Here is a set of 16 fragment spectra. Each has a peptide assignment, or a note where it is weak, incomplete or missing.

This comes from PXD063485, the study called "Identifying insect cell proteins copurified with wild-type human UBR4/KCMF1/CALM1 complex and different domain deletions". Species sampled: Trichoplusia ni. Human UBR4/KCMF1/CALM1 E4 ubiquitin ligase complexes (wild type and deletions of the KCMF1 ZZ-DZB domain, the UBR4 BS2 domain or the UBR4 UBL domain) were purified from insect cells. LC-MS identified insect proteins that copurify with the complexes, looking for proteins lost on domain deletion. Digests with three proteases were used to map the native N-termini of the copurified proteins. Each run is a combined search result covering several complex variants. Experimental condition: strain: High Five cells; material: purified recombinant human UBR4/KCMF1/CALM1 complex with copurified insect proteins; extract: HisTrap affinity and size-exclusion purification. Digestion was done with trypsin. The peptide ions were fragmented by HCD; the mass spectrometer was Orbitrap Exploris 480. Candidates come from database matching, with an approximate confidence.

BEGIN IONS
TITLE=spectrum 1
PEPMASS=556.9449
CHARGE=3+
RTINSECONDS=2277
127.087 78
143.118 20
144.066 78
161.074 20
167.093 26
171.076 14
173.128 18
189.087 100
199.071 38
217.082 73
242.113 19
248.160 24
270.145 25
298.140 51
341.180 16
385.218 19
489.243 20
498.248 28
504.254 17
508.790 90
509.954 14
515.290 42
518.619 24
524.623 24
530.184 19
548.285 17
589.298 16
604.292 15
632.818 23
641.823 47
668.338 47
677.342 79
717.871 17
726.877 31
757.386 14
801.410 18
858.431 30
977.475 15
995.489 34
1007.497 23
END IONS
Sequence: DTVASTVHTTVD(+57.02)HTK
Confidence: 0.40
Alternatives: DTVASTVH(+57.02)TTVDHTK [0.10]; DTVASTVHTTVDH(+57.02)TK [0.10]; another sequence or form [0.40]
Too few site-determining ions to place the modification firmly.
Precursor neutral mass: 1667.813 Da
Assigned peaks (top candidate):
m/z 189.087: a2
m/z 199.071: b2-18
m/z 217.082: b2
m/z 248.160: y2
m/z 298.140: b3-18
m/z 385.218: y3
m/z 489.243: y8-18^2
m/z 498.248: y8^2
m/z 589.298: y10-18^2
m/z 632.818: y11-18^2
m/z 641.823: y11^2
m/z 668.338: y12-18^2
m/z 677.342: y12^2
m/z 717.871: y13-18^2
m/z 726.877: y13^2
m/z 757.386: y6
m/z 858.431: y7
m/z 977.475: y8-18
m/z 995.489: y8

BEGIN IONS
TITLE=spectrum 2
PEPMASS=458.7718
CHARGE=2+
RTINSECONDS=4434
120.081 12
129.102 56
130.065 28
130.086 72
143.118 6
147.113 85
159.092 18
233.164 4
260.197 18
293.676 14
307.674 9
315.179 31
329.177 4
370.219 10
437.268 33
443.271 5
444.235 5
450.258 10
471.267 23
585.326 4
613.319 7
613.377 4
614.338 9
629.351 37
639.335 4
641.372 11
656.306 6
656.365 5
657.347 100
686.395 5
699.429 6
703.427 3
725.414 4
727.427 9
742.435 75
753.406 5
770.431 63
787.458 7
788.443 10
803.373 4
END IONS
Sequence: (+43.01)-GLRTWLK
Confidence: 0.80
Alternatives: another sequence or form [0.20]
Precursor neutral mass: 915.529 Da
Assigned peaks:
m/z 129.102: y1-18
m/z 130.086: y1-17
m/z 147.113: y1
m/z 159.092: immonium W
m/z 260.197: y2
m/z 329.177: b5^2
m/z 370.219: b3
m/z 443.271: a4
m/z 444.235: int. RTW
m/z 450.258: parent-17^2
m/z 471.267: b4
m/z 629.351: a5
m/z 639.335: b5-18
m/z 657.347: b5
m/z 686.395: y5-17
m/z 703.427: y5
m/z 742.435: a6
m/z 753.406: b6-17
m/z 770.431: b6

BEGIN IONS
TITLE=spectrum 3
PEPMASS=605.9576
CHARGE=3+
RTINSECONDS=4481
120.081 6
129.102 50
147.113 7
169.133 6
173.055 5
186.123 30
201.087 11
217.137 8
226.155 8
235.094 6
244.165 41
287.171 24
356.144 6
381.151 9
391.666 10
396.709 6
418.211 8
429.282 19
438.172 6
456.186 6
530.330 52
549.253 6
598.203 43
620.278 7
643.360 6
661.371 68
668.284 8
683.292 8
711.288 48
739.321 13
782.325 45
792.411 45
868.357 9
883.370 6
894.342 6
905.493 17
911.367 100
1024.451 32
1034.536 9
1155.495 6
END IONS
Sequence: (+43.01)-EAHGC(+57.02)LAELMMTGKPK
Confidence: 0.90
PTMs: carbamylation on the N-terminus and carbamidomethylation on C5
Share of listed intensity explained: 91%
Cleavages seen: 13 of 15
From protein: Eukaryotic translation initiation factor 3 subunit C (LOC113503061, A0A7E5WK01)
Taxon: Trichoplusia ni
Precursor neutral mass: 1814.851 Da
Order taken from the database: A2-H3, G13-K14
Assigned peaks:
m/z 129.102: y1-18
m/z 147.113: y1
m/z 173.055: b1
m/z 186.123: int. GK
m/z 201.087: int. AE
m/z 226.155: y2-18
m/z 244.165: y2
m/z 287.171: int. TGK
m/z 356.144: b6^2
m/z 381.151: b3
m/z 391.666: b7^2
m/z 396.709: y7^2
m/z 418.211: int. MTGK
m/z 429.282: y4
m/z 438.172: b4
m/z 456.186: b8^2
m/z 530.330: y5
m/z 598.203: b5
m/z 643.360: y6-18
m/z 661.371: y6
m/z 683.292: a6
m/z 711.288: b6
m/z 782.325: b7
m/z 792.411: y7
m/z 883.370: a8
m/z 905.493: y8
m/z 911.367: b8
m/z 1024.451: b9
m/z 1034.536: y9
m/z 1155.495: b10

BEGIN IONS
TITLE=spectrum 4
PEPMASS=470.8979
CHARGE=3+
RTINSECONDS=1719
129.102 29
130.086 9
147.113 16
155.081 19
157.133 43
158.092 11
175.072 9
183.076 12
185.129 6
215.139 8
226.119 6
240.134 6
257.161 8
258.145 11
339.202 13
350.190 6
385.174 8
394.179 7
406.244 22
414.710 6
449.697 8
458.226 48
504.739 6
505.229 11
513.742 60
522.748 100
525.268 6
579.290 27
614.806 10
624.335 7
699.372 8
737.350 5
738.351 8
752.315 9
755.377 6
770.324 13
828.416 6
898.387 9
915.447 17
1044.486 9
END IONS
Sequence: (-18.01)-EAAIESEMRHQK
Confidence: 0.75
Alternatives: another sequence or form [0.25]
Precursor neutral mass: 1409.672 Da
Assigned peaks:
m/z 129.102: y1-18
m/z 130.086: y1-17
m/z 147.113: y1
m/z 155.081: a2
m/z 157.133: int. AI-28
m/z 183.076: b2
m/z 185.129: int. AI
m/z 226.119: a3
m/z 257.161: y2-18
m/z 258.145: y2-17
m/z 350.190: y5^2
m/z 414.710: y6^2
m/z 458.226: y7^2
m/z 513.742: y8-18^2
m/z 522.748: y8^2
m/z 579.290: y9^2
m/z 614.806: y10^2
m/z 699.372: y5
m/z 828.416: y6
m/z 915.447: y7
m/z 1044.486: y8

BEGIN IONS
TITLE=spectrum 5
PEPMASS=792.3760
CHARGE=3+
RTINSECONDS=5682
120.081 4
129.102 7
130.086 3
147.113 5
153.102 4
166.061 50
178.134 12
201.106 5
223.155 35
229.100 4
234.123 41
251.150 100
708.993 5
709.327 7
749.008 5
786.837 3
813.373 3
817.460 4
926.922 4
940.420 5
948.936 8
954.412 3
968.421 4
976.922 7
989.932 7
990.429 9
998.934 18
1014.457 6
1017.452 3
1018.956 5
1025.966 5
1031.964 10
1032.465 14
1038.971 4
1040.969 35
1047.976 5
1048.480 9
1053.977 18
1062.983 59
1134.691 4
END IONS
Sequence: no confident match
Precursor neutral mass: 2374.106 Da

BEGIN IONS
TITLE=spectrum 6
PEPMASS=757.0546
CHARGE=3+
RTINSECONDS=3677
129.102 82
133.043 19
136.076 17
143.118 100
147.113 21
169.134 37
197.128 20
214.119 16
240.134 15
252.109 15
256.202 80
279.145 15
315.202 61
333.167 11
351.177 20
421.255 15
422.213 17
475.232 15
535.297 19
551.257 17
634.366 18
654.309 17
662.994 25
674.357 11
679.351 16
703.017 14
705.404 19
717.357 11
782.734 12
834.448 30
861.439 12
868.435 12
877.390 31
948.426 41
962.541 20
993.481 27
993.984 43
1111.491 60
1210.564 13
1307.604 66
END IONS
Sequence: (+57.02)-LIHNVAEKPVYAC(+57.02)ELC(+57.02)PAK
Confidence: 0.60
Alternatives: LIH(+57.02)NVAEKPVYAC(+57.02)ELC(+57.02)PAK [0.10]; another sequence or form [0.30]
Too few site-determining ions to place the modification firmly.
Precursor neutral mass: 2268.142 Da
Assigned peaks (top candidate):
m/z 129.102: y1-18
m/z 133.043: immonium C(cam)
m/z 136.076: immonium Y
m/z 143.118: a1
m/z 147.113: y1
m/z 169.134: int. PV-28
m/z 197.128: int. PV
m/z 214.119: int. NV
m/z 252.109: int. HN
m/z 256.202: a2
m/z 315.202: y3
m/z 351.177: int. HNV
m/z 421.255: b3
m/z 422.213: int. HNVA
m/z 475.232: y4
m/z 535.297: b4
m/z 634.366: b5
m/z 654.309: y11^2
m/z 705.404: b6
m/z 717.357: y6
m/z 834.448: b7
m/z 877.390: y7
m/z 948.426: y8
m/z 962.541: b8
m/z 993.481: y17^2
m/z 993.984: y17^2 13C
m/z 1111.491: y9
m/z 1210.564: y10
m/z 1307.604: y11

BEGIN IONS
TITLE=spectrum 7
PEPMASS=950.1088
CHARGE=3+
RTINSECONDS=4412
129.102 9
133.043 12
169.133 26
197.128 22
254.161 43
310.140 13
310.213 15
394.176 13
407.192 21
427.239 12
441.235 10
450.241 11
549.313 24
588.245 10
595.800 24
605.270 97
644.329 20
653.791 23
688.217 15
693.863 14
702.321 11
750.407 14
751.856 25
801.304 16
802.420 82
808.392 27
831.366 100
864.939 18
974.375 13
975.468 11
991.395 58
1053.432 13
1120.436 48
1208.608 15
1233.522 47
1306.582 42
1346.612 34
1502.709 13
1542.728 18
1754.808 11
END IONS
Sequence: RPPPTPSS(+79.97)PPPDPVLLEC(+57.02)PEPNC(+57.02)SK
Confidence: 0.75
Alternatives: RPPPTPS(+79.97)SPPPDPVLLEC(+57.02)PEPNC(+57.02)SK [0.20]
Too few site-determining ions to place the modification firmly.
From protein: Zinc finger protein 608-like isoform X1 (LOC113505134, A0A7E5WT87)
Taxon: Trichoplusia ni
Precursor neutral mass: 2847.305 Da
Assigned peaks (top candidate):
m/z 129.102: y1-18
m/z 133.043: immonium C(cam)
m/z 169.133: int. PV-28
m/z 197.128: int. PV
m/z 254.161: b2
m/z 310.140: int. PPD
m/z 310.213: int. PVL
m/z 394.176: y3
m/z 407.192: int. PPPD
m/z 450.241: b9-98^2
m/z 549.313: b5
m/z 588.245: y5-17
m/z 605.270: y5
m/z 653.791: b12^2
m/z 702.321: b13^2
m/z 751.856: b14^2
m/z 802.420: b8-98
m/z 808.392: b15^2
m/z 831.366: y7
m/z 864.939: b16^2
m/z 974.375: y8-17
m/z 991.395: y8
m/z 1120.436: y9
m/z 1208.608: b12-98
m/z 1233.522: y10
m/z 1306.582: b12
m/z 1346.612: y11
m/z 1502.709: b14
m/z 1542.728: y13
m/z 1754.808: y15

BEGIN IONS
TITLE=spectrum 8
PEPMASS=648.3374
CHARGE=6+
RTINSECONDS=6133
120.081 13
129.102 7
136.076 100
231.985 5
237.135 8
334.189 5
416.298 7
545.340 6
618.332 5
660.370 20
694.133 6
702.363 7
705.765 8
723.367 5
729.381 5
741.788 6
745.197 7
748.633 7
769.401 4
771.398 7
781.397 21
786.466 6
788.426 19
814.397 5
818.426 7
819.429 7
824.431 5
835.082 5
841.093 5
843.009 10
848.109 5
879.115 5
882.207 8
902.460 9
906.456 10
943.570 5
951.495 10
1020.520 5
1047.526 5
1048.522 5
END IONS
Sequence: YPVHVNAITMSRVEEILQEHSSIALNYQDEIRK via the M+2 peak
Confidence: 0.85
Alternatives: YPVHVNAITMSRVEEILQEHSSIALN(+0.98)YQDEIRK via the M+1 peak [0.05]
The extra dalton could be deamidation or an isotope peak.
PTMs: none
Share of listed intensity explained: 60%
Cleavages seen: 8 of 32
From protein: Actin-related protein 5 (LOC113492746, A0A7E5VD32)
Taxon: Trichoplusia ni
Precursor neutral mass: 3883.981 Da (M+2 peak)
Order taken from the database: Y1-A7, I8-S22, I23-A24, L25-N26, I31-K33
Assigned peaks (top candidate):
m/z 129.102: y1-18
m/z 136.076: immonium Y
m/z 237.135: int. VH
m/z 334.189: int. PVH
m/z 416.298: y3
m/z 545.340: y4
m/z 618.332: int. PVHVNA
m/z 660.370: y5
m/z 771.398: y6-17
m/z 781.397: b7
m/z 788.426: y6
m/z 841.093: b22^3
m/z 902.460: b24^3
m/z 951.495: y7
m/z 1047.526: y8-18
m/z 1048.522: y8-18 13C

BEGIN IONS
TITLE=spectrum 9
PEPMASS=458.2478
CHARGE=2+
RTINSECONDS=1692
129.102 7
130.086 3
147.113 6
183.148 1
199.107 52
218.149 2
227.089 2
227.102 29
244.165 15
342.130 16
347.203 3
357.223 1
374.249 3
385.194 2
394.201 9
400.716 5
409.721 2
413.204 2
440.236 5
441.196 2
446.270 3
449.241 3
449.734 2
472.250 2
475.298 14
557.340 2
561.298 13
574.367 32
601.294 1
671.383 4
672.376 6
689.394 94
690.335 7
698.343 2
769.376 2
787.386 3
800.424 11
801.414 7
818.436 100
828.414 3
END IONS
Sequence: PEDVTRAK
Confidence: 0.99
PTMs: none
Share of listed intensity explained: 85%
Cleavages seen: 7 of 7
From protein: Remodeling and spacing factor 1-like (LOC113497447, A0A7E5VXF6)
Taxon: Trichoplusia ni
Precursor neutral mass: 914.481 Da
Order taken from the database: none
Assigned peaks:
m/z 129.102: y1-18
m/z 130.086: y1-17
m/z 147.113: y1
m/z 199.107: a2
m/z 218.149: y2
m/z 227.102: b2
m/z 342.130: b3
m/z 357.223: y3-17
m/z 374.249: y3
m/z 385.194: b7^2
m/z 400.716: y7-18^2
m/z 409.721: y7^2
m/z 413.204: a4
m/z 441.196: b4
m/z 449.241: parent-18^2
m/z 449.734: parent-17^2
m/z 472.250: int. DVTR
m/z 475.298: y4
m/z 557.340: y5-17
m/z 574.367: y5
m/z 671.383: y6-18
m/z 689.394: y6
m/z 698.343: b6
m/z 769.376: b7
m/z 800.424: y7-18
m/z 801.414: y7-17
m/z 818.436: y7

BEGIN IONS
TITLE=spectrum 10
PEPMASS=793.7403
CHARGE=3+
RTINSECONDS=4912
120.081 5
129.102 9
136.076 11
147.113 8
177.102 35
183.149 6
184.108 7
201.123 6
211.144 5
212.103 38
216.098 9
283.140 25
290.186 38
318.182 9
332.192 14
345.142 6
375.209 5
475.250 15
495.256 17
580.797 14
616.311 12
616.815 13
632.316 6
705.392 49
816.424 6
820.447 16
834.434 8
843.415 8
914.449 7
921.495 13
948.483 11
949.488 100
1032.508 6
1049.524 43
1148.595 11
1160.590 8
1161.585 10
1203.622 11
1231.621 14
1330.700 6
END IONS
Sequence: (+57.02)-FIQRFAEPNAVTNEPLYGQK
Confidence: 0.60
Alternatives: another sequence or form [0.40]
Precursor neutral mass: 2378.199 Da
Assigned peaks:
m/z 120.081: immonium F
m/z 129.102: y1-18
m/z 136.076: immonium Y
m/z 147.113: y1
m/z 177.102: a1
m/z 183.149: int. PL-28
m/z 184.108: int. PN-28
m/z 201.123: int. VT
m/z 211.144: int. PL
m/z 212.103: int. PN
m/z 216.098: int. TN
m/z 283.140: int. PNA
m/z 290.186: a2
m/z 318.182: b2
m/z 332.192: y3
m/z 345.142: int. TNE
m/z 375.209: b5^2
m/z 475.250: b7^2
m/z 495.256: y4
m/z 580.797: b9^2
m/z 616.311: b10^2
m/z 616.815: b10^2 13C
m/z 705.392: y6
m/z 816.424: y7-18
m/z 820.447: b6
m/z 834.434: y7
m/z 921.495: a7
m/z 948.483: y8
m/z 949.488: b7
m/z 1032.508: y9-17
m/z 1049.524: y9
m/z 1148.595: y10
m/z 1160.590: b9
m/z 1161.585: b9 13C
m/z 1203.622: a10
m/z 1231.621: b10
m/z 1330.700: b11

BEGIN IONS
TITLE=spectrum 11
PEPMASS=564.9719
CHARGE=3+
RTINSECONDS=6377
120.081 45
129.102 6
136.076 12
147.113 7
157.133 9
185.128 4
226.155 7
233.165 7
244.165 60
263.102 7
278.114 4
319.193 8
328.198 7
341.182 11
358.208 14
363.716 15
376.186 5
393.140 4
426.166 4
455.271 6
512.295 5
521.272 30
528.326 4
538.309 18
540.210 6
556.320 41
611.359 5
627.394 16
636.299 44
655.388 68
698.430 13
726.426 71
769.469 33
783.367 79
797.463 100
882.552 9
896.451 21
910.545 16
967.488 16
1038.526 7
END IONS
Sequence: (+43.01)-LRAATVAALFDYNPK
Confidence: 0.80
Alternatives: another sequence or form [0.20]
Precursor neutral mass: 1691.894 Da
Assigned peaks:
m/z 120.081: immonium F
m/z 129.102: a1
m/z 136.076: immonium Y
m/z 147.113: y1
m/z 157.133: int. AL-28
m/z 185.128: int. AL
m/z 226.155: y2-18
m/z 244.165: y2
m/z 263.102: int. FD
m/z 278.114: int. YN
m/z 319.193: b6-18^2
m/z 328.198: b6^2
m/z 341.182: y3-17
m/z 358.208: y3
m/z 363.716: b7^2
m/z 376.186: int. LFD
m/z 393.140: int. DYN
m/z 426.166: int. FDY
m/z 455.271: b4
m/z 521.272: y4
m/z 528.326: a5
m/z 538.309: b5-18
m/z 540.210: int. FDYN
m/z 556.320: b5
m/z 627.394: a6
m/z 636.299: y5
m/z 655.388: b6
m/z 698.430: a7
m/z 726.426: b7
m/z 769.469: a8
m/z 783.367: y6
m/z 797.463: b8
m/z 882.552: a9
m/z 896.451: y7
m/z 910.545: b9
m/z 967.488: y8
m/z 1038.526: y9

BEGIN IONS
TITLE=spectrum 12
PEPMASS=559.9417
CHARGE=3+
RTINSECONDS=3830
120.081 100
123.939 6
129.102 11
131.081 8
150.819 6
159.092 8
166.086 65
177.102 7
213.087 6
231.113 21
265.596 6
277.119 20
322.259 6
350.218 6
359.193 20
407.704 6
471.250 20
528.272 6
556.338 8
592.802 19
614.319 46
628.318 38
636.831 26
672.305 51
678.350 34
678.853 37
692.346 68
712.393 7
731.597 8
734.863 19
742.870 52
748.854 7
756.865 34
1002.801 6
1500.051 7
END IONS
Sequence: (+57.02)-TRNQDIRWGAQEF
Confidence: 0.55
Alternatives: TRNQD(+57.02)IRWGAQEF [0.10]; another sequence or form [0.35]
Too few site-determining ions to place the modification firmly.
Precursor neutral mass: 1676.803 Da
Assigned peaks (top candidate):
m/z 120.081: immonium F
m/z 131.081: a1
m/z 159.092: immonium W
m/z 166.086: y1
m/z 277.119: y2-18
m/z 471.250: b7^2
m/z 592.802: b9^2
m/z 628.318: b10^2
m/z 672.305: b5
m/z 692.346: b11^2
m/z 756.865: b12^2

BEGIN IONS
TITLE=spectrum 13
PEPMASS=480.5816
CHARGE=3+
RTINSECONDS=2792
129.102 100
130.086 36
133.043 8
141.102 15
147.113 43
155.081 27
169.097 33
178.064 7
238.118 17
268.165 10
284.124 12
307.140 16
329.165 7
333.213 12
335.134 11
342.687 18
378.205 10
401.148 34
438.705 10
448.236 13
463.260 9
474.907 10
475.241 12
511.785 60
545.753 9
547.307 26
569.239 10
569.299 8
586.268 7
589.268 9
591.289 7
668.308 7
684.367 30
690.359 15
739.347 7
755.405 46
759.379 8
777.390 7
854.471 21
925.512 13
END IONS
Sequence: (+43.01)-KMDPAVAHVDSVK
Confidence: 0.85
Alternatives: another sequence or form [0.15]
PTMs: carbamylation on the N-terminus
Share of listed intensity explained: 83%
Cleavages seen: 10 of 12
From protein: Protein 4.1 homolog isoform X1 (LOC113494423, A0A7E5VJS5)
Taxon: Trichoplusia ni
Precursor neutral mass: 1438.723 Da
Order taken from the database: K1-M2, S11-V12
Assigned peaks:
m/z 129.102: y1-18
m/z 130.086: y1-17
m/z 141.102: int. PA-28
m/z 147.113: y1
m/z 169.097: int. PA
m/z 268.165: int. PAV
m/z 284.124: int. DPA
m/z 333.213: y3
m/z 342.687: y6^2
m/z 378.205: y7^2
m/z 401.148: b3-17
m/z 438.705: b8-17^2
m/z 448.236: y4
m/z 463.260: y9^2
m/z 474.907: parent-17^3
m/z 475.241: parent-17^3 13C
m/z 511.785: y10^2
m/z 545.753: b10-17^2
m/z 547.307: y5
m/z 569.239: b5-17
m/z 569.299: y11^2
m/z 586.268: b5
m/z 589.268: b11-17^2
m/z 668.308: b6-17
m/z 684.367: y6
m/z 739.347: b7-17
m/z 755.405: y7
m/z 854.471: y8
m/z 925.512: y9

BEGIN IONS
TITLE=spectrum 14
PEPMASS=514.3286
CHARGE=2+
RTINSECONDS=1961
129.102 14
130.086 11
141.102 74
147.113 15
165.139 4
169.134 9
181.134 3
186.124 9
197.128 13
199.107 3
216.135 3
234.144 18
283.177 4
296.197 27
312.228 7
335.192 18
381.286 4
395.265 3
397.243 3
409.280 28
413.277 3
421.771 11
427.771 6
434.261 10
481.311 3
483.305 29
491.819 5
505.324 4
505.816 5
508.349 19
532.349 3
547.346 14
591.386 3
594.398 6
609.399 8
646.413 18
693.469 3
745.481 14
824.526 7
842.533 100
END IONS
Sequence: (+57.02)-KPVVLVTSK
Confidence: 0.80
Alternatives: K(+57.02)PVVLVTSK [0.10]
Too few site-determining ions to place the modification firmly.
From protein: Rho GTPase-activating protein 190 isoform X1 (LOC113498072, A0A7E5VZJ4)
Taxon: Trichoplusia ni
Precursor neutral mass: 1026.643 Da
Assigned peaks (top candidate):
m/z 129.102: y1-18
m/z 130.086: y1-17
m/z 147.113: y1
m/z 169.134: int. PV-28
m/z 186.124: b1
m/z 197.128: int. PV
m/z 216.135: y2-18
m/z 234.144: y2
m/z 283.177: b2
m/z 296.197: int. PVV
m/z 312.228: int. VVL
m/z 335.192: y3
m/z 409.280: int. PVVL
m/z 413.277: int. VLVT
m/z 421.771: y8^2
m/z 434.261: y4
m/z 481.311: b4
m/z 505.324: parent-18^2
m/z 505.816: parent-17^2
m/z 508.349: int. PVVLV
m/z 547.346: y5
m/z 594.398: b5
m/z 609.399: int. PVVLVT
m/z 646.413: y6
m/z 693.469: b6
m/z 745.481: y7
m/z 824.526: y8-18
m/z 842.533: y8

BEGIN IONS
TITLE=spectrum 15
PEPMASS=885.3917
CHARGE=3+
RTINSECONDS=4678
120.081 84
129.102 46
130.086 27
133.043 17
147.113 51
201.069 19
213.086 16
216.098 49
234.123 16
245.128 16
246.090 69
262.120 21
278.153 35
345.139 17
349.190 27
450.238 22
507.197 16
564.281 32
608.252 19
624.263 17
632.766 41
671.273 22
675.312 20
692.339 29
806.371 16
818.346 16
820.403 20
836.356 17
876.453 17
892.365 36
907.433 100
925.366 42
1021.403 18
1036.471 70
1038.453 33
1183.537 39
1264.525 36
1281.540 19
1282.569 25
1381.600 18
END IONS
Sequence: MNFNTEVTSTETNFESQQNTAMK via the M+2 peak
Confidence: 0.98
PTMs: none
Share of listed intensity explained: 69%
Cleavages seen: 14 of 22
From protein: Zinc finger protein 809-like (LOC113505208, A0A7E5WTM2)
Taxon: Trichoplusia ni
Precursor neutral mass: 2653.153 Da (M+2 peak)
Order taken from the database: M1-N2, F3-N4, E6-V7, T8-N13
Assigned peaks:
m/z 120.081: immonium F
m/z 129.102: y1-18
m/z 130.086: y1-17
m/z 147.113: y1
m/z 216.098: int. NT
m/z 234.123: int. NF-28
m/z 246.090: b2
m/z 262.120: int. NF
m/z 278.153: y2
m/z 345.139: int. NTE
m/z 349.190: y3
m/z 450.238: y4
m/z 507.197: b4
m/z 564.281: y5
m/z 608.252: b5
m/z 675.312: y6-17
m/z 692.339: y6
m/z 818.346: b7-18
m/z 820.403: y7
m/z 836.356: b7
m/z 907.433: y8
m/z 1036.471: y9
m/z 1183.537: y10
m/z 1381.600: y12-17

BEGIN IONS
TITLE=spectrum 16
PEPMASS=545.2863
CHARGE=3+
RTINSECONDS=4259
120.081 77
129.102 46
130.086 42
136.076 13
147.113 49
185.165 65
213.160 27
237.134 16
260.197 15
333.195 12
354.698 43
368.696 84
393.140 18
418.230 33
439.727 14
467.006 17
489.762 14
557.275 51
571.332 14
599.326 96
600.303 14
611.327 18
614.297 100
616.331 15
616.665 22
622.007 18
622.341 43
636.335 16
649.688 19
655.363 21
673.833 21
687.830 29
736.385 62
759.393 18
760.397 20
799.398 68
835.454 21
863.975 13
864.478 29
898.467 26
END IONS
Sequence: (+43.01)-ALRSQHVYDNFLK
Confidence: 0.85
Alternatives: another sequence or form [0.15]
PTMs: carbamylation on the N-terminus
Share of listed intensity explained: 67%
Cleavages seen: 9 of 12
Precursor neutral mass: 1632.837 Da
Order taken from the database: L2-Q5
Assigned peaks:
m/z 120.081: immonium F
m/z 129.102: y1-18
m/z 130.086: y1-17
m/z 136.076: immonium Y
m/z 147.113: y1
m/z 237.134: int. HV
m/z 260.197: y2
m/z 368.696: b6^2
m/z 393.140: int. YDN
m/z 418.230: b7^2
m/z 557.275: b9^2
m/z 571.332: a5
m/z 599.326: b5
m/z 614.297: b10^2
m/z 636.335: y5
m/z 687.830: b11^2
m/z 736.385: b6
m/z 760.397: y12^2
m/z 799.398: y6
m/z 835.454: b7
m/z 898.467: y7